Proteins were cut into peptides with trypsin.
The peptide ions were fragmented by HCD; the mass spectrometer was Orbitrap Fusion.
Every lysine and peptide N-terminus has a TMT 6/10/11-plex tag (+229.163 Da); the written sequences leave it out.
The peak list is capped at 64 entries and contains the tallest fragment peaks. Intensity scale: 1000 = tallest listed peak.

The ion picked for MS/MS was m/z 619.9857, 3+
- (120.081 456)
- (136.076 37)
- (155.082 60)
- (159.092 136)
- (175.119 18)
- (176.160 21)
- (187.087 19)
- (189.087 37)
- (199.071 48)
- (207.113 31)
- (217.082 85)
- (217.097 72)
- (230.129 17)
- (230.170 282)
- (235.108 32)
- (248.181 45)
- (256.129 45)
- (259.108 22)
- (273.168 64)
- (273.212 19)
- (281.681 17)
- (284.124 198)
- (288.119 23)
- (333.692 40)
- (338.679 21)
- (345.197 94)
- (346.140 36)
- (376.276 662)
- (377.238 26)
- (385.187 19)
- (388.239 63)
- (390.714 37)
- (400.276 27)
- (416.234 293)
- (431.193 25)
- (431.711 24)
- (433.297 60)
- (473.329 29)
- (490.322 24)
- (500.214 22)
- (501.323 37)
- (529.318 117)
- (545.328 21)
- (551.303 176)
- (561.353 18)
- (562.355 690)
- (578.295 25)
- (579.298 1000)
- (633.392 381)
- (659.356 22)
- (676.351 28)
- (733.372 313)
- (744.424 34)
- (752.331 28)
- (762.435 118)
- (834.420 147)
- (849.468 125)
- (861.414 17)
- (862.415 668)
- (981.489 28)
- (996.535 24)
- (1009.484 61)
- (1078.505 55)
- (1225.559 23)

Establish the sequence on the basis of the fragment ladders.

The precursor ion at m/z 619.9857 carries charge 3+, so its neutral mass is 1856.935 Da.

We read the y series from the C-terminus, starting from water plus a proton (19.018):
y1 376.276: +357.258 = K(+229.16)
y2 562.355: +186.079 = W
y3 633.392: +71.037 = A
y4 762.435: +129.043 = E
y5 849.468: +87.033 = S
y6 996.535: +147.067 = F
From the final y ion to the whole peptide (MH+): 861.41 = unidentified residues

b series | from N-terminus | start H+ (1.007):
b1 345.197: +344.190 = D with the terminal +229.16
b2 416.234: +71.037 = A
b3 579.298: +163.064 = Y
b4 676.351: +97.053 = P
b5 733.372: +57.021 = G
b6 862.415: +129.043 = E
b7 1009.484: +147.069 = F
b9 1225.559: +216.075 = possibly C + L/I, or D + T, or E + S (order not shown)
Step from the last b ion to MH+ less water: 614.37 = unidentified residues

matched_peptide = DAYPGEFSEAWK; calculated_mass = 1856.935 Da.

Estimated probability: 99%
Annotated peaks: 579.30 b_3 | 562.36 y_2 | 862.42 b_6 | 376.28 y_1 | 120.08 imm(F) | 633.39 y_3 | 733.37 b_5 | 416.23 b_2 | 230.17 whole tag | 284.12 internal PGE | 551.30 a_3 | 834.42 a_6 | 159.09 imm(W) | 849.47 y_5 | 762.44 y_4 | 345.20 b_1 | 217.08 internal SE | 273.17 y_2-NH3++ | 388.24 a_2 | 1009.48 b_7 | 155.08 internal PG | 1078.51 b_8-H2O | 199.07 internal SE-H2O | 136.08 imm(Y) | 189.09 internal SE-CO | 744.42 y_4-H2O | 235.11 internal AY | 207.11 internal AY-CO | 676.35 b_4 | 981.49 a_7 | 431.19 internal PGEF | 996.54 y_6 | 1225.56 b_9 | 288.12 internal SEA | 545.33 y_2-NH3 | 281.68 y_2++